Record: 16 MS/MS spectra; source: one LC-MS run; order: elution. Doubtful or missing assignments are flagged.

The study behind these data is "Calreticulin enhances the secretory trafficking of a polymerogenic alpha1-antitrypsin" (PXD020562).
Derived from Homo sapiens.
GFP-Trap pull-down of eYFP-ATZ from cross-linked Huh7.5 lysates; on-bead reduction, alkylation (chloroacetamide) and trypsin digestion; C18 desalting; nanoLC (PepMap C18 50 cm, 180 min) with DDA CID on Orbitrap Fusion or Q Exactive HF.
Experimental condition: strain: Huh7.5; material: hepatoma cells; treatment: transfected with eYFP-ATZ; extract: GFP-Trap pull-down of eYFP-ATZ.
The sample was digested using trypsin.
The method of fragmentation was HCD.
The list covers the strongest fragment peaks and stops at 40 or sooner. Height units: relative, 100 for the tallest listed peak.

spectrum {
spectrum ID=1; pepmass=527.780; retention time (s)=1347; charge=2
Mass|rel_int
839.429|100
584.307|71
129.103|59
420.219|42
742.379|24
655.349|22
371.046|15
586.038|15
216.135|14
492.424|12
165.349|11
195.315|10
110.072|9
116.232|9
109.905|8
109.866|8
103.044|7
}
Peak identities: y5 (584.307), y6 +A (655.349), y7 +S (742.379), y8 +P (839.429), y8²⁺ (420.219), b2 +SK (216.135), y1-H2O (129.103)
Top candidate: SKPSAPPNEK (strong, 90%)
Molecular formula: C45H75N13O16
Calculated mass: 1053.5455 Da
Bond coverage: 4 of 9
Protein: F-BAR domain only protein 2 (FCHO2, Q0JRZ9)

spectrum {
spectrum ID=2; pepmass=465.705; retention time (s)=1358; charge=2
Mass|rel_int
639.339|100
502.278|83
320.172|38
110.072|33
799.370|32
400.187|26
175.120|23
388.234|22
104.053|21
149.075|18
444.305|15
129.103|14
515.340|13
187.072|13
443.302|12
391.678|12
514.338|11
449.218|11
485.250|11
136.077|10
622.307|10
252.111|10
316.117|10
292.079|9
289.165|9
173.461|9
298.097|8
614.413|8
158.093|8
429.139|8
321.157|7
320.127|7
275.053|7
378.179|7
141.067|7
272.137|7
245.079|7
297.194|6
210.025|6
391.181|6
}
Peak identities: y1 +R (175.120), y2 +N (289.165), y3 +V (388.234), y4 +N (502.278), y5 +H (639.339), y5²⁺ (320.172), y6 +C(cam) (799.370), y6²⁺ (400.187), b2 +MC(cam) (292.079), b3 +H (429.139), y1-NH3 (158.093), y2-NH3 (272.137), y4-NH3 (485.250), y5-NH3 (622.307), y6-NH3²⁺ (391.678), int. HN (252.111), int. C(cam)H (298.097), imm(M) (104.053), imm(H) (110.072)
Top candidate: MC(cam)HNVNR (very strong, 99%)
Molecular formula: C35H59N15O11S2
Calculated mass: 929.3960 Da
Bond coverage: 6 of 6
Protein: GMP synthase [glutamine-hydrolyzing] (GMPS, P49915)

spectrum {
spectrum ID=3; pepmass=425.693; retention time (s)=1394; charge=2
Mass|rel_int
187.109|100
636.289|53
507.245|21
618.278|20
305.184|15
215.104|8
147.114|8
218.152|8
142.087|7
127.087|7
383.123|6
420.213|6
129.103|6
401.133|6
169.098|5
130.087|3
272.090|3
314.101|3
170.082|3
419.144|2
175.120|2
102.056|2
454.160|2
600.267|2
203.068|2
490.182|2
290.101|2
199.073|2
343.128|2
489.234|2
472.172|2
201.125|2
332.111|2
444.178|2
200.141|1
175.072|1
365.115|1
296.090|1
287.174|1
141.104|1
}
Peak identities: y1 +K (147.114), y2 +A (218.152), y3 +S (305.184), y4 +D (420.213), y5 +S (507.245), y6 +E (636.289), b2 +DV (215.104), y1-H2O (129.103), y1-NH3 (130.087), y2-H2O (200.141), y2-NH3 (201.125), y3-H2O (287.174), y5-H2O (489.234), y6-H2O (618.278), a2 (187.109), int. SD-CO (175.072), int. SD (203.068), int. SDS-H2O (272.090), int. SDS (290.101), int. ESD-H2O (314.101), int. ESD (332.111), int. ESDS (419.144), imm(E) (102.056)
Top candidate: DVESDSAK (very strong, 99%)
Molecular formula: C33H55N9O17
Calculated mass: 849.3716 Da
Bond coverage: 6 of 7
Protein: Protein disulfide-isomerase (P4HB, P07237)

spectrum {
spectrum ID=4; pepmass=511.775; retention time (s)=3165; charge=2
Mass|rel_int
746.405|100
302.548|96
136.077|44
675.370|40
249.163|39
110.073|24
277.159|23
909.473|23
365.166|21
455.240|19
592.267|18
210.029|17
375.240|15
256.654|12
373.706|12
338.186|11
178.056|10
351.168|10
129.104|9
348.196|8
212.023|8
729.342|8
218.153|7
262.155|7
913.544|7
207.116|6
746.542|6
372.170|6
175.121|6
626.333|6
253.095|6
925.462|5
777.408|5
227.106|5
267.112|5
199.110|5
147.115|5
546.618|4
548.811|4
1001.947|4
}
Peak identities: y1 +R (175.121), y2 +S (262.155), y3 +L (375.240), y4²⁺ +H (256.654), y5 +Y (675.370), y5²⁺ (338.186), y6 +A (746.405), y6²⁺ (373.706), y7 +Y (909.473), y7²⁺ (455.240), b2 +LY (277.159), b3 +A (348.196), a2 (249.163), int. AYH (372.170), imm(H) (110.073), imm(Y) (136.077)
Top candidate: LYAYHLSR (very strong, 99%)
Molecular formula: C48H71N13O12
Calculated mass: 1021.5345 Da
Bond coverage: 7 of 7
Protein: Dipeptidyl peptidase 3 (DPP3, Q9NY33)

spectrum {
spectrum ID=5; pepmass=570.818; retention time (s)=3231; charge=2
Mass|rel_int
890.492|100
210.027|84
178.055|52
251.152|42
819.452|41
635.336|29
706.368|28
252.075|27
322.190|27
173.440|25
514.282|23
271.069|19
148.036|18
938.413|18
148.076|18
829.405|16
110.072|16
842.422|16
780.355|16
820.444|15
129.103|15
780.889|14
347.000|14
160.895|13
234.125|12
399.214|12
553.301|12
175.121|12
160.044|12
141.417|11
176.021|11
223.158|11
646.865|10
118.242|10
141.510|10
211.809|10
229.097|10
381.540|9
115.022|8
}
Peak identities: y1 +R (175.121), y5 (635.336), y6 +A (706.368), y7 +L (819.452), y8 +A (890.492), y9²⁺ +H (514.282), b2 +LH (251.152), b3 +A (322.190), b8-H2O (820.444), a2 (223.158), imm(H) (110.072)
Top candidate: LHALAGFQQR (very strong, 99%)
Molecular formula: C51H81N17O13
Calculated mass: 1139.6200 Da
Bond coverage: 6 of 9

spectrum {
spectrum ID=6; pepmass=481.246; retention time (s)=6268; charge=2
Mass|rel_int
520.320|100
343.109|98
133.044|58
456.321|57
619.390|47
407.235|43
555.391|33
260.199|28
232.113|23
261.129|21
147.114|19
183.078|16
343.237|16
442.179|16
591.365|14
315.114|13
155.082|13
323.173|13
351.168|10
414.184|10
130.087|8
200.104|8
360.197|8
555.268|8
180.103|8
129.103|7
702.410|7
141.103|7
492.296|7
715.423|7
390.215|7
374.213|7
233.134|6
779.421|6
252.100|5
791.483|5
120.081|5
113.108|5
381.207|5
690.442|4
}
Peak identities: y1 +K (147.114), y2 +I (260.199), y3 +M(ox) (407.235), y4 +L (520.320), y5 +V (619.390), y6 +C(cam) (779.421), y6²⁺ (390.215), b2 +(pyro)-QA (183.078), b3 +C(cam) (343.109), b4 +V (442.179), b5 +L (555.268), y1-H2O (129.103), y1-NH3 (130.087), y3-CH4SO (343.237), y4-CH4SO (456.321), y5-CH4SO (555.391), y6-CH4SO (715.423), a2 (155.082), a3 (315.114), a4 (414.184), int. LM(ox)-CO (233.134), int. LM(ox) (261.129), int. VLM(ox) (360.197), int. LM(ox)I (374.213), imm(C(cam)) (133.044)
Top candidate: (pyro)-QAC(cam)VLM(ox)IK (very strong, 99%)
Molecular formula: C41H72N10O12S2
Calculated mass: 960.4773 Da
Bond coverage: 6 of 7
Protein: Myosin-9 (MYH9, P35579)

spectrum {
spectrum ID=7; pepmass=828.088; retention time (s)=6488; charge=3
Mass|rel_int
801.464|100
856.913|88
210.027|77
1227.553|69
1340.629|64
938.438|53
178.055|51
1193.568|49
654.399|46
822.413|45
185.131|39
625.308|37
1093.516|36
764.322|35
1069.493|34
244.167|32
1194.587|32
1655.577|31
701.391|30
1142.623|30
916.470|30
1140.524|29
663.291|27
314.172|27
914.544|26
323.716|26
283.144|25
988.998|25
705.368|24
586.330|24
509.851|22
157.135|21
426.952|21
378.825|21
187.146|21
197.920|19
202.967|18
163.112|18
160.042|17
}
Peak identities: y2 +PK (244.167), y6 (654.399), y7 +F (801.464), y8 +L (914.544), y10 +NN (1142.623), b5 (625.308), b8 +PTD (938.438), b9 +M (1069.493), b11 +SA (1227.553), b12 +L (1340.629), p-NH3³⁺ (822.413)
Top candidate: (pyro)-QTQQRPTDMSALNNLFGPQKPK (strong, 90%)
Molecular formula: C107H172N32O34S
Calculated mass: 2481.2434 Da
Bond coverage: 9 of 21
Protein: SCY1-like protein 2 (SCYL2, Q6P3W7)

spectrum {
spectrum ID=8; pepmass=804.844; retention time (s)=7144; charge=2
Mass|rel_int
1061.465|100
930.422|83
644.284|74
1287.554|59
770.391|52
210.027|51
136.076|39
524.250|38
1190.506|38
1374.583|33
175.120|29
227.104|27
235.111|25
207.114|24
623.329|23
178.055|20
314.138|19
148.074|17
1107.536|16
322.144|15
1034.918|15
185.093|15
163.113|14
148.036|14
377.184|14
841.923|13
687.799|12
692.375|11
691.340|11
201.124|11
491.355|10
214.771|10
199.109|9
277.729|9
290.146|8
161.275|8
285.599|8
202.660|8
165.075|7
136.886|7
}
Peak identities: y1 +R (175.120), y2 +D (290.146), y3 +S (377.184), y4 +F (524.250), y5 +V (623.329), y6 +F (770.391), y7 +C(cam) (930.422), y8 +M (1061.465), y9 +E (1190.506), y10 +P (1287.554), y10²⁺ (644.284), y11 +S (1374.583), y11²⁺ (687.799), b2 +YA (235.111), b3 +S (322.144), a2 (207.114), int. SP (185.093), int. PE-CO (199.109), int. PE (227.104), int. SPE (314.138), imm(Y) (136.076)
Top candidate: YASPEMC(cam)FVFSDR (very strong, 99%)
Molecular formula: C71H101N17O22S2
Calculated mass: 1607.6749 Da
Bond coverage: 11 of 12
Protein: Adenylosuccinate lyase (ADSL, P30566)

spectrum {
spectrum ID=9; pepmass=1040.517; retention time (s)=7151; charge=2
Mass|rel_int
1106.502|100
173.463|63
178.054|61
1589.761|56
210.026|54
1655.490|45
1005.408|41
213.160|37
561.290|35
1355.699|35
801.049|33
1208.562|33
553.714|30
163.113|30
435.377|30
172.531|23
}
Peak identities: y11 (1106.502), y16 (1589.761), b2 +VL (213.160)
Top candidate: VLMFPATLTPSTSSQEKADG (weak, 60%)

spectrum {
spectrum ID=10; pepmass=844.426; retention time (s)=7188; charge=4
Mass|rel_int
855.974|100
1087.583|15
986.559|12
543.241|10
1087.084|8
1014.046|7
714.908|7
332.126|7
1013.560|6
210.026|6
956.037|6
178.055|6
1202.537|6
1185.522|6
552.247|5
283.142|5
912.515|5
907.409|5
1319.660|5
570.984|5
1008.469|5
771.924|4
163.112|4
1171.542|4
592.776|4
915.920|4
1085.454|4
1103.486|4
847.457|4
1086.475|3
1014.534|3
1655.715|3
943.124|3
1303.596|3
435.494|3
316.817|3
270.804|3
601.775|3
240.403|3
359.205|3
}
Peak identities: y13²⁺ (714.908), y14²⁺ +N (771.924), y16²⁺ +PA (855.974), y16³⁺ (570.984), y17²⁺ +I (912.515), y18²⁺ +S (956.037), y19²⁺ +D (1013.560), y20²⁺ +F (1087.084), b10 (1103.486), b10²⁺ (552.247), b11 +V (1202.537), b11²⁺ (601.775), y16-NH3²⁺ (847.457), b10-H2O²⁺ (543.241), b11-NH3 (1185.522), b11-H2O²⁺ (592.776), int. PAN (283.142), y20²⁺+i (1087.583)
Top candidate: QYQHGSVSDTVFDSIPANPALLTYPRPGTSR (weak, 60%)

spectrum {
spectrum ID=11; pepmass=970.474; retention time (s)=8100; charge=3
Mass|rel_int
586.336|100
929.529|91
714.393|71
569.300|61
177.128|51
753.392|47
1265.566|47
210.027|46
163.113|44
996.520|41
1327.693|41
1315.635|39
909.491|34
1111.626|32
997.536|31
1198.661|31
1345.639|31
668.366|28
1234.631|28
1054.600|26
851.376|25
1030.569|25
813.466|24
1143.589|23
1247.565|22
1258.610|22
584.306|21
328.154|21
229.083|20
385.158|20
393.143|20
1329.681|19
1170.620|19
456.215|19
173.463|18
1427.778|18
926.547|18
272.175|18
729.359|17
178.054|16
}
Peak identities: y2 +PR (272.175), y9 (929.529), y10 +T (1030.569), y12 +GM(ox) (1234.631), b12²⁺ (729.359)
Top candidate: KEEHLSIEDFTQAFGM(ox)TPAAFSALPR (weak, 60%)

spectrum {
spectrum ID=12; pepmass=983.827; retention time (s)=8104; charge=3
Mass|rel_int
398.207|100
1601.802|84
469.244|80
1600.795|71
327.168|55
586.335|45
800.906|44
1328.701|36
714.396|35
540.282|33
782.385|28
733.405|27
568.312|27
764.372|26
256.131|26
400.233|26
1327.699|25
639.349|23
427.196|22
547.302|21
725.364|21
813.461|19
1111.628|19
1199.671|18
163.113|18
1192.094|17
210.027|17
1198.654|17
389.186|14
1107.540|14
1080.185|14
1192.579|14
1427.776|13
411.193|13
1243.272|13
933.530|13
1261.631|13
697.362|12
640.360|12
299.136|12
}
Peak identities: y4 (400.233), y5 +F (547.302), y7 +SV (733.405), y9 +TV (933.530), y17 (1600.795), y17²⁺ (800.906), b3 +(ac)-AAA (256.131), b4 +A (327.168), b5 +A (398.207), b6 +A (469.244), b7 +V (568.312), y17+i (1601.802)
Top candidate: (ac)-AAAAAAVGPGAGGAGSAVPGGAGPC(cam)ATVSVFPGAR (strong, 90%)
Molecular formula: C126H201N39O41S
Calculated mass: 2948.4563 Da
Bond coverage: 10 of 34
Protein: Histone-arginine methyltransferase CARM1 (CARM1, Q86X55)

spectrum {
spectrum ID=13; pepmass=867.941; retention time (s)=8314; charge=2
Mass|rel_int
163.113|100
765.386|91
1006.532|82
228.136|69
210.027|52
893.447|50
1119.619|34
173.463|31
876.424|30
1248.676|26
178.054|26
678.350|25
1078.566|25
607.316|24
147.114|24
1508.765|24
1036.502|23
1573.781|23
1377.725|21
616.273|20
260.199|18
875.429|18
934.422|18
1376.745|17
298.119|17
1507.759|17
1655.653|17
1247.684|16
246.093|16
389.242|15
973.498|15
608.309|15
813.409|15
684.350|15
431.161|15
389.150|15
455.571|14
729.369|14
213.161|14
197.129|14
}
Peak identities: y1 +K (147.114), y2 +L (260.199), y3 +E (389.242), y5 +SM (607.316), y6 +A (678.350), y7 +S (765.386), y8 +Q (893.447), y9 +L (1006.532), y10 +L (1119.619), y11 +Q (1247.684), y13 +ME (1507.759), b2 +LN (228.136), b6 (729.369), y8-H2O (875.429), y8-NH3 (876.424), int. NM (246.093), int. MEQ (389.150), y13+i (1508.765)
Top candidate: LNMEQLLQSASMELK (very strong, 99%)
Molecular formula: C73H127N19O25S2
Calculated mass: 1733.8692 Da
Bond coverage: 11 of 14
Protein: Glypican-3 (GPC3, P51654)

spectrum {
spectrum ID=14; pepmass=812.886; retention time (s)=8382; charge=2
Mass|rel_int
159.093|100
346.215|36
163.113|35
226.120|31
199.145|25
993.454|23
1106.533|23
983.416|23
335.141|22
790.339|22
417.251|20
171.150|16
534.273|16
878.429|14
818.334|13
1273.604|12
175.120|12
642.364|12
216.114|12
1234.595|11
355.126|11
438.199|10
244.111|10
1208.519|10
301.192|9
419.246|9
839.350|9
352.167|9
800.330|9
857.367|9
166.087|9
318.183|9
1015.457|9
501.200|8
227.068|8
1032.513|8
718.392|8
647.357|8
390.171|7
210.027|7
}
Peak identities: y1 +F (166.087), y2 +W (352.167), y9 (983.416), y11 +PQ (1208.519), b2 +VV (199.145), b3 +F (346.215), b4 +A (417.251), b6 +PQ (642.364), b13 (1273.604), a2 (171.150), int. GW-CO (216.114), int. PQ (226.120), int. GW (244.111), int. VFA (318.183), int. PQPD (438.199), imm(W) (159.093)
Top candidate: VVFAPQPDSTSSGWF (strong, 90%)
Molecular formula: C76H105N17O23
Calculated mass: 1623.7569 Da
Bond coverage: 6 of 14
Protein: Microsomal triglyceride transfer protein large subunit (MTTP, P55157)

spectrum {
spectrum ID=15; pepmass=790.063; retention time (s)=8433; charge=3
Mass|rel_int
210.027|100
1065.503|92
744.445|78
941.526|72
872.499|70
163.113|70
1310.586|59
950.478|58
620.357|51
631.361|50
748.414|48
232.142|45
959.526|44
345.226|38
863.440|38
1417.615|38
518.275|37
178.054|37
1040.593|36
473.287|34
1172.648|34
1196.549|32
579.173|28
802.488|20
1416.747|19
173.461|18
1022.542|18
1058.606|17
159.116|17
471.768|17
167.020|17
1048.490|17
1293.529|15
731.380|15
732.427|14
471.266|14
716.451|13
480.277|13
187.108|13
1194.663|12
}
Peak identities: y2 +GR (232.142), y3 +L (345.226), y4 +Q (473.287), y5 +F (620.357), y6 +Q (748.414), y7 +D (863.440), y8 +S (950.478), y9 +D (1065.503), y10 +M (1196.549), y11 +N (1310.586), b5 (518.275), b6 +L (631.361), b7 +L (744.445), b8 +Q (872.499), b9²⁺ +S (480.277), b10 +V (1058.606), b11 +N (1172.648), b9-H2O (941.526), b9-H2O²⁺ (471.266), b10-H2O (1040.593), a7 (716.451), int. SV (187.108)
Top candidate: (pyro)-QGVLHLLQSVNMDSDQFQLGR (very strong, 99%)
Molecular formula: C102H162N30O33S
Calculated mass: 2367.1641 Da
Bond coverage: 15 of 20
Protein: Unconventional myosin-Ie (MYO1E, Q12965)

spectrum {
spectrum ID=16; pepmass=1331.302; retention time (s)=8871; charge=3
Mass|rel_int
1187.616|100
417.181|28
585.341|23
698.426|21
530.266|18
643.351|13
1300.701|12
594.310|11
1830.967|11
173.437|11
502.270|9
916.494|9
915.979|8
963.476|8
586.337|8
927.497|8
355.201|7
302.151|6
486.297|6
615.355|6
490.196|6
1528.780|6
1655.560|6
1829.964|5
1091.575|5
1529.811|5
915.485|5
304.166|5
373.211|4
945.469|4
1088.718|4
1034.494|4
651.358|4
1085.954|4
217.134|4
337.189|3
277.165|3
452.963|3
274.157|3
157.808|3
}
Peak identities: y2 +ER (304.166), y5 +PAL (585.341), y6 +L (698.426), y8 +ND (927.497), y10 +PY (1187.616), y10²⁺ (594.310), y11 +I (1300.701), y16 (1829.964), y16²⁺ (915.485), b4 (373.211), b5 +I (486.297), b10 (963.476), b4-H2O (355.201), b10-H2O (945.469), int. FGP (302.151), int. PGFD (417.181), int. PYND (490.196), int. PGFDI (530.266), int. PGFDII (643.351), y16²⁺+i (915.979), y16+i (1830.967)
Top candidate: TLSAISSSTDPTSYDGFGPFMPGFDIIPYNDLPALER (strong, 90%)
Molecular formula: C181H267N41O59S
Calculated mass: 3990.8874 Da
Bond coverage: 10 of 36
Protein: Ornithine aminotransferase, mitochondrial (OAT, P04181)